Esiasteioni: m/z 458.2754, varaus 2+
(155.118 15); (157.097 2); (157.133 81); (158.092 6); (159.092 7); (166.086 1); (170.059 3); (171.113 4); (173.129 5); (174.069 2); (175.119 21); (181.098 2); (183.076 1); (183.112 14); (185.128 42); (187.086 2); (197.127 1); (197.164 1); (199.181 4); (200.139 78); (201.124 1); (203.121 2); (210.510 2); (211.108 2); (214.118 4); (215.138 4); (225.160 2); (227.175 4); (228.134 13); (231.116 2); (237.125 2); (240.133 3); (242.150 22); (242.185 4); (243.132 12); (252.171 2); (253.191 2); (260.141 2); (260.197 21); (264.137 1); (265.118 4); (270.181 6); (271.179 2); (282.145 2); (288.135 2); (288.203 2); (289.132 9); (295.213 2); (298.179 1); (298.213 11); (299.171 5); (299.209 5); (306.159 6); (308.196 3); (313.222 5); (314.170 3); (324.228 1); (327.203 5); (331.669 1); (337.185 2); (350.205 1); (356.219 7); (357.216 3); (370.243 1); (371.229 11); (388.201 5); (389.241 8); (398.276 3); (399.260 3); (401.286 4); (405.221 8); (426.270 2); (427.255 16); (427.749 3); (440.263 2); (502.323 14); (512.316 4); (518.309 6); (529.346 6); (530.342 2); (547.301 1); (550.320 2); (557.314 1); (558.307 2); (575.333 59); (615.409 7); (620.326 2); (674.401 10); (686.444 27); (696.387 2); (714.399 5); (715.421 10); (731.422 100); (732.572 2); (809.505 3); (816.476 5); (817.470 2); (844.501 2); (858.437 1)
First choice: ALGVGLVMR (99%)
Modifications: none; Elemental formula: C40H74N12O10S; Calculated monoisotopic mass: 914.5372 Da; Precursor error: -1.0 ppm; Explained intensity: 49%; Cleavages seen: 7 of 8; Measured neutral mass: 914.536 Da; Residues whose order the peaks leave open: L6-V7
Interpreted peaks: y1+ at 175.119 | y2+ at 306.159 | y4+ at 518.309 | y5+ at 575.333 | y6+ at 674.401 | y7+ at 731.422 | y8+ at 844.501 | b2+ at 185.128 | b3+ at 242.150 | y1-NH3+ at 158.092 | y2-NH3+ at 289.132 | y3-NH3+ at 388.201 | y5-NH3+ at 558.307 | y7-NH3+ at 714.399 | a2+ at 157.133 | internal GV at 157.097 | internal LG at 171.113 | internal VM-CO at 203.121 | internal GVG at 214.118 | internal VM at 231.116 | internal LGV at 270.181 | internal LGVG at 327.203

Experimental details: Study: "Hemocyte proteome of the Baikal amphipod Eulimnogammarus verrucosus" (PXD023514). Hemocyte protein extracted in Tris buffer with PMSF and protease inhibitors (with or without 0.2% SDS), TCA/acetone precipitation, trypsin digestion, ZipTip desalting, 120 min LC gradient on Q Exactive Orbitrap. Conditions of this sample: organism: Eulimnogammarus verrucosus; material: hemocytes. Peptides were produced with trypsin as the protease. Acquisition was done on Q Exactive.